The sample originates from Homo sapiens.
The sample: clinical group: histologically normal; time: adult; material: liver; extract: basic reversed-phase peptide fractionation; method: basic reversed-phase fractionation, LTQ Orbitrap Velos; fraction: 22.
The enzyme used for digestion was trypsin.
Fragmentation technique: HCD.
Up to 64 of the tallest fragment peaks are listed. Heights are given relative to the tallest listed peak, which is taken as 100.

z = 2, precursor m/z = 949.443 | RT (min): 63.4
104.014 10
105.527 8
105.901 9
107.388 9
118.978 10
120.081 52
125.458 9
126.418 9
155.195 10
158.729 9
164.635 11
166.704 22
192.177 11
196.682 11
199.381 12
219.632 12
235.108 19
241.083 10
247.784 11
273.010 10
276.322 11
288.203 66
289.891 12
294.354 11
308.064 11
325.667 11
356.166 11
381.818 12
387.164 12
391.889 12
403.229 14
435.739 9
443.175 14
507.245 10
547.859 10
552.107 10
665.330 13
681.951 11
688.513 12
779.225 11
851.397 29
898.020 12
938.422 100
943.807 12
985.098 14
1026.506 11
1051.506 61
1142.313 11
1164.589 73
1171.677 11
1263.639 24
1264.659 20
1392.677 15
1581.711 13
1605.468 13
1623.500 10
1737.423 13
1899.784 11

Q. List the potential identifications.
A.
1) FDGGEEVLISGEFN[Deamidated]DLR, 0.99

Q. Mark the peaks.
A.
y(2) 288.203
y(3) 403.229
y(5) 665.330
y(7) 851.397
y(8) 938.422
y(9) 1051.506
y(10) 1164.589
y(11) 1263.639
a(2) 235.108
imm. F 120.081

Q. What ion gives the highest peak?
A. The signal at m/z 938.422 is annotated y(8): the last 8 residues (SGEFNDLR), charge 1+.